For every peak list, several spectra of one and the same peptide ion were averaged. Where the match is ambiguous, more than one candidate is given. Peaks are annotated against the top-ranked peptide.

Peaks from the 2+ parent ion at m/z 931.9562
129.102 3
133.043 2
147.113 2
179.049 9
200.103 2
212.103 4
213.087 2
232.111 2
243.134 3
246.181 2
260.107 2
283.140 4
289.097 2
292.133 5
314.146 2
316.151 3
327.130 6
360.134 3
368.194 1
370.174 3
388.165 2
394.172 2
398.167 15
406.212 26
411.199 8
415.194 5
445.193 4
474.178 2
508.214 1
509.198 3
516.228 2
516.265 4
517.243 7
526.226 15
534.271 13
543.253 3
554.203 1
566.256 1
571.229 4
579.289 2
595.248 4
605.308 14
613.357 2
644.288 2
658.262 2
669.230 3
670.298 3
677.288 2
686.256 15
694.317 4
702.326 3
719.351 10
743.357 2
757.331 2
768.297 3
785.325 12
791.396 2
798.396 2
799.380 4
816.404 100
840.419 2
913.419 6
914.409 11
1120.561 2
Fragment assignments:
- 133.043: immonium C(cam)
- 179.049: y1
- 292.133: y2
- 316.151: b3
- 445.193: b4
- 516.228: b5
- 644.288: b6
- 743.357: b7
- 791.396: y6
- 1120.561: y9
Best hit: SDLEAQVESLKEELLC(cam)
ID confidence: 90%
Alternatives: -
Modified residues: carbamidomethylation on C16
Intensity explained: 8%
Backbone bonds with an ion: 8 of 15
Residues the ladder does not order: S1-L3, E8-L10, K11-L14

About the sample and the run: Sample origin: Homo sapiens. Peptide fragmentation: HCD.